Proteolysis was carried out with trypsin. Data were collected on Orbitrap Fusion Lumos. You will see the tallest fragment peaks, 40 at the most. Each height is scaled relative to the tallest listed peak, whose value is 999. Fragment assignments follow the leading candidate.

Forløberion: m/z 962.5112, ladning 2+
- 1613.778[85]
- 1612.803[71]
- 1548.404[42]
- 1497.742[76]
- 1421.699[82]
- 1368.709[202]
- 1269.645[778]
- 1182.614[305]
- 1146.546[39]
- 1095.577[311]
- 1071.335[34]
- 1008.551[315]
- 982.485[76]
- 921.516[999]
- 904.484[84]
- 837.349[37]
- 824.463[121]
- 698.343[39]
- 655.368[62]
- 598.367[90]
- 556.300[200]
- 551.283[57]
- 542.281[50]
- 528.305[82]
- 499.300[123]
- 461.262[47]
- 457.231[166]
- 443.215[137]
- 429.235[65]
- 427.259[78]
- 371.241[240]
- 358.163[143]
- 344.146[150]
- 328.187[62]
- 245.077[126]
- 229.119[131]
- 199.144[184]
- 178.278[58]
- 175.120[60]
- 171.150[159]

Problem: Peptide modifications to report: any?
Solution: No modifications to list.

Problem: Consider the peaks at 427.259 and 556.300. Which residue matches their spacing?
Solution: The gap amounts to 129.041; the matching residue is glutamate (E) at residue mass 129.043.

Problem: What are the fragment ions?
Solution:
a2: 171.15
y1: 175.12
b2: 199.14
int LD: 229.12
int DE: 245.08
int VLD: 328.19
int DEV: 344.15
int LDE: 358.16
y3: 371.24
b4: 427.26
int VLDE: 457.23
y4: 499.30
a5: 528.31
int PPEVQ: 551.28
b5: 556.30
y5: 598.37
b6: 655.37
y7: 824.46
y8-NH3: 904.48
y8: 921.52
y9: 1008.55
y10: 1095.58
y11: 1182.61
y12: 1269.65
y13: 1368.71

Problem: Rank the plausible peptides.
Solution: VVLDEVSSSSPPEVQPVR (confidence 99%)

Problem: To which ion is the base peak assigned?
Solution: The peak at m/z 921.516 is the ion y8, which here means the last 8 residues (PPEVQPVR), charge 1+.

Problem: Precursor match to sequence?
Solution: The calculated m/z equals 962.5047; accordingly, the error equals +6.7 ppm.

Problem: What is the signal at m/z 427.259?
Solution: Peak m/z 427.259 -> b4: the first 4 residues (VVLD), charge 1+.

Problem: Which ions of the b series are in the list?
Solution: b2, b4, b5 and b6.